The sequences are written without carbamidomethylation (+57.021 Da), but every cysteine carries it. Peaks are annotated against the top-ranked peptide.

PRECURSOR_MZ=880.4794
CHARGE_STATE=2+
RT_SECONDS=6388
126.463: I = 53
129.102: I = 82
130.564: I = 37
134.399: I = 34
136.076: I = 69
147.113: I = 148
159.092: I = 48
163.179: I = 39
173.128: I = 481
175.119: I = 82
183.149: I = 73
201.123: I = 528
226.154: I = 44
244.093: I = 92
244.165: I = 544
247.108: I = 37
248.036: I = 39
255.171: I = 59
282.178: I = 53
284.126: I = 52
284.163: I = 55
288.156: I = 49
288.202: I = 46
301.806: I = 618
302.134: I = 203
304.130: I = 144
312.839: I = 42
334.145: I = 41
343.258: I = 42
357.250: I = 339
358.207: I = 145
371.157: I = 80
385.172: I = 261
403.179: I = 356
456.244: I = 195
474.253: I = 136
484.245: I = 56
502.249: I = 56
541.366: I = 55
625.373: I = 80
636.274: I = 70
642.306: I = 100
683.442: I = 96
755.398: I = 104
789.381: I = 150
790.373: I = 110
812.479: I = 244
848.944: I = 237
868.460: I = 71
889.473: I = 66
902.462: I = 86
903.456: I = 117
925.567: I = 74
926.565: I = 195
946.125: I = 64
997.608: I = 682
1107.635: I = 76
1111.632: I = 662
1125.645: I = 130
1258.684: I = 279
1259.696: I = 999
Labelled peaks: y(1)+ +K at 147.11 | y(2)+ +P at 244.17 | y(3)+ +L at 357.25 | y(5)+ +AI at 541.37 | y(7)+ +AA at 683.44 | y(8)+ +E at 812.48 | y(9)+ +L at 925.57 | y(11)+ +GE at 1111.63 | y(12)+ +F at 1258.68 | b(2)+ +SL at 201.12 | b(3)+ +S at 288.16 | b(4)+ +D at 403.18 | b(5)+ +V at 502.25 | y(1)-H2O+ at 129.10 | y(2)-H2O+ at 226.15 | b(4)-H2O+ at 385.17 | b(5)-H2O+ at 484.25 | a(2)+ at 173.13 | a(5)+ at 474.25 | int SDV-H2O at 284.13 | int SDV at 302.13
First choice: SLSDVFGELEAAAILPK
Est. probability: 99%
Formula: C80H130N18O26 | Calculated monoisotopic mass: 1758.9404 Da | Explained intensity: 47% | Cleavages seen: 12 of 16 | From protein: PRISE-like Rossmann-fold domain-containing protein (SMACR_01570, A0A8S8ZZ94)

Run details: Organism(s): Sordaria macrospora. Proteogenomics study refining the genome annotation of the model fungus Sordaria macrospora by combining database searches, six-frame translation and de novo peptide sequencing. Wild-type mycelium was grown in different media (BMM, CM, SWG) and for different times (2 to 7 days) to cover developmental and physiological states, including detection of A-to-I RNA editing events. Sample conditions: strain: R19027 (wild type); genotype: wild type; genome: PRJNA391581; material: mycelium; time: 7 days; medium: BMM liquid medium; method: trypsin digestion, pH 8. The protease here was trypsin.